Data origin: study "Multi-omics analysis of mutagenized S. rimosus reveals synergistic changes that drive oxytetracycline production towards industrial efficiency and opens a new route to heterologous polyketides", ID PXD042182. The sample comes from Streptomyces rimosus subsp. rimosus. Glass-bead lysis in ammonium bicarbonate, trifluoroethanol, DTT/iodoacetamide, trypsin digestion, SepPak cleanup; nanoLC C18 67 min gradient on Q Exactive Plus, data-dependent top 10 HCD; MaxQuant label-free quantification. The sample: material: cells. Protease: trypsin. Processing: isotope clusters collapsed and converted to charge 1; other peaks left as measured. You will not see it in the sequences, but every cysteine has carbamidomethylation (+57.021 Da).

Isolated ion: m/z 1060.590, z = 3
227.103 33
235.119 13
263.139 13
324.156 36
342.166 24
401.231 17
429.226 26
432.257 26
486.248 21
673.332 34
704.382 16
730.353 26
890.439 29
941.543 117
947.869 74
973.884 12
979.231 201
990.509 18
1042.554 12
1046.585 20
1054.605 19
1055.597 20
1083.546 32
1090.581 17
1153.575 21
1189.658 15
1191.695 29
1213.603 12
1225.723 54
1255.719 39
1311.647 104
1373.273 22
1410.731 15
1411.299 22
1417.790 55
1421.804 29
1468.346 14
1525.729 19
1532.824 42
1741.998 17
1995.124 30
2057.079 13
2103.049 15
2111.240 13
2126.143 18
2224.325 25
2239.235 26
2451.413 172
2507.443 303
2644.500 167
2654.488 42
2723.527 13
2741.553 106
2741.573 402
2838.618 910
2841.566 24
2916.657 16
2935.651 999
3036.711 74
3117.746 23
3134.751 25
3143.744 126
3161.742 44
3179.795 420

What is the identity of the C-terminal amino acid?
Arginine, R.

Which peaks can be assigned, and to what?
432.257: y4, 941.543: y9, 1191.695: y11, 1417.790: y13, 2111.240: y19, 2224.325: y20, 1225.723: y22++, 2507.443: y23, 2644.500: y24, 2741.553: y25, 2838.618: y26, 2935.651: y27, 1468.346: y27++, 979.231: y27+++, 3036.711: y28, 342.166: b3, 673.332: b6, 730.353: b7, 2126.143: b19, 2239.235: b20, 2723.527: y25-H2O, 1411.299: y26-NH3++, 227.103: b2-H2O, 324.156: b3-H2O, 235.119: int. PH, 429.226: int. PPPH, 486.248: int. PPPHG

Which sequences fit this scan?
[Acetyl]-TTPPPHGPEITLRPLLPEHLPAVLELGSR, 99%